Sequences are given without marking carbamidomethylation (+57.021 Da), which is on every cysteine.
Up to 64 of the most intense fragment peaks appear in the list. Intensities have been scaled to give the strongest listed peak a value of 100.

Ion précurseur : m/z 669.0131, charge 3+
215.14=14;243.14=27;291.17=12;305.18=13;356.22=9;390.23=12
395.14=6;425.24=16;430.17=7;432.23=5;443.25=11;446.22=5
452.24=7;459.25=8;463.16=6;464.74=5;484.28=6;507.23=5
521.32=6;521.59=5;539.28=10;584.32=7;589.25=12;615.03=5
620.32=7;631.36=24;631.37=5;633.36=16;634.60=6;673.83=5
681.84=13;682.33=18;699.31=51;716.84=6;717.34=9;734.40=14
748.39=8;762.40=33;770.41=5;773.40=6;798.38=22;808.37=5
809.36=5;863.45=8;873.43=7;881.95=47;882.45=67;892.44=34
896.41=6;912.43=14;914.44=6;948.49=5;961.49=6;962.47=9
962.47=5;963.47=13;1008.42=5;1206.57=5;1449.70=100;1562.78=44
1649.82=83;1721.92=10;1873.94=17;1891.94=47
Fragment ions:
- y3, 291.17
- y4, 390.23
- y6, 633.36
- y7, 748.39
- y12 2+, 681.84
- y13, 1449.70
- y14, 1562.78
- y15, 1649.82
- y16 2+, 881.95
- b2, 243.14
- b3, 356.22
- b4, 443.25
- y13-NH3 2+, 716.84
- y14-NH3 2+, 773.40
- y16-NH3 2+, 873.43
- b4-H2O, 425.24
- y13-NH3 2+ M+1, 717.34
- y16 2+ M+1, 882.45
Potential peptides:
1) VE[Methyl]LSISCNNLLDKDVGSK, fairly high
Formula: C84H145N23O31S
Calculated mass: 2004.0198 Da
Bonds covered: 9 of 17
Measured neutral mass: 2004.017 Da

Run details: Sample conditions: extract: PBS wash with protease inhibitors. Peptides were produced with trypsin as the protease. Acquisition was done on timsTOF Pro.